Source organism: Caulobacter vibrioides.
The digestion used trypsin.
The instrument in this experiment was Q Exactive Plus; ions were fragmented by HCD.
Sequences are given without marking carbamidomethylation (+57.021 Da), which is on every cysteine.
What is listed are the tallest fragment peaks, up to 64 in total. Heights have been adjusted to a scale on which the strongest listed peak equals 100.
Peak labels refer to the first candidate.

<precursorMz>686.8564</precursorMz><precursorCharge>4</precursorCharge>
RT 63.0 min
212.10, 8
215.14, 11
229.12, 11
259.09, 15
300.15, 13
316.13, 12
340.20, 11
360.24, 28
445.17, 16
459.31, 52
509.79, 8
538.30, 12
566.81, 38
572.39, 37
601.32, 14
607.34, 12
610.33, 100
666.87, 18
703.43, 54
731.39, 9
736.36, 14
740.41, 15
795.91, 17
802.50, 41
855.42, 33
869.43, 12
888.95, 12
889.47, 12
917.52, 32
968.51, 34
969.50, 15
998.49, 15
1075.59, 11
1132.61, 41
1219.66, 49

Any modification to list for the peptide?
None to report.

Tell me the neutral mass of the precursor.
With 1.00728 as the proton mass, (m/z − 1.00728) × 4 = 2743.396 Da.

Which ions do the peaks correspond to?
360.24 y3 +GKR
459.31 y4 +V
572.39 y5 +I
703.43 y6 +M
802.50 y7 +V
917.52 y8 +D
509.79 y9^2 +T
340.20 y9^3
1075.59 y10 +G
538.30 y10^2
1132.61 y11 +G
566.81 y11^2
1219.66 y12 +S
610.33 y12^2
666.87 y13^2 +I
731.39 y14^2 +E
795.91 y15^2 +E
888.95 y16^2 +W
300.15 b3 +DAL
855.42 b8
968.51 b9 +I
601.32 y12-18^2
736.36 b7-18
212.10 int(PN)
215.14 int(TI)
229.12 int(LD)
259.09 int(EE)
316.13 int(WE)
445.17 int(WEE)
740.41 int(PNKTIW)

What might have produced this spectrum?
* DALDPNKTIWEEISGGTDVMIVGKR (firm)

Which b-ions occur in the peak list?
b3, b8 and b9.

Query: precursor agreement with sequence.
+4.2 ppm, based on a calculated m/z of 686.8535.

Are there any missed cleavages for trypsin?
Cleavage was missed after K7 and K24, for a total of 2.